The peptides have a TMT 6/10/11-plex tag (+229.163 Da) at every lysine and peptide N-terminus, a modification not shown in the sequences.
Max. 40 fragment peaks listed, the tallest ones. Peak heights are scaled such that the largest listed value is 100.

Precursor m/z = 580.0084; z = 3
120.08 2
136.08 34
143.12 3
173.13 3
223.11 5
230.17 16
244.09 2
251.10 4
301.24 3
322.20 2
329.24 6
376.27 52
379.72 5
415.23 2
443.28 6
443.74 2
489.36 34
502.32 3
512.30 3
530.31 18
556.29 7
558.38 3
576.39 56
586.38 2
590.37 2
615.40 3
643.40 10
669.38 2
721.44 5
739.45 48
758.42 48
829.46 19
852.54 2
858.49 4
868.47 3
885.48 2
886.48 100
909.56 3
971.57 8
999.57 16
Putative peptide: VNSLDAGIYSLK
ID confidence: secure, 99%
PTMs: only the fixed ones
Intensity explained: 94%
Bond coverage: 11 of 11
Source protein: Apolipoprotein lipid transfer particle (Apoltp, Q7KTG2)
Residues: 1676-1687
Protein's organism: Drosophila melanogaster
Neutral mass: 1737.003 Da
Assigned peaks: y1 = 376.27 | y2 = 489.36 | y3 = 576.39 | y4 = 739.45 | y5 = 852.54 | y6 = 909.56 | b1 = 329.24 | b2 = 443.28 | b3 = 530.31 | b4 = 643.40 | b5 = 758.42 | b6 = 829.46 | b7 = 886.48 | b8 = 999.57 | y3-H2O = 558.38 | y4-H2O = 721.44 | b3-H2O = 512.30 | b7-H2O = 868.47 | a1 = 301.24 | a3 = 502.32 | a4 = 615.40 | a7 = 858.49 | a8 = 971.57 | internal YS-CO = 223.11 | internal DAG = 244.09 | internal YS = 251.10 | imm(Y) = 136.08 | whole tag = 230.17

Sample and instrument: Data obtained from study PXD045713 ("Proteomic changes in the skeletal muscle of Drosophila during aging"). Origin (species): Drosophila melanogaster. The sample: run type: fraction series; strain: w1118; material: thorax (skeletal muscle), male; mixed conditions: age 1 week and 8 weeks; fraction: 1. Protease: trypsin. For these measurements the instrument was Orbitrap Fusion and fragmentation was done by HCD.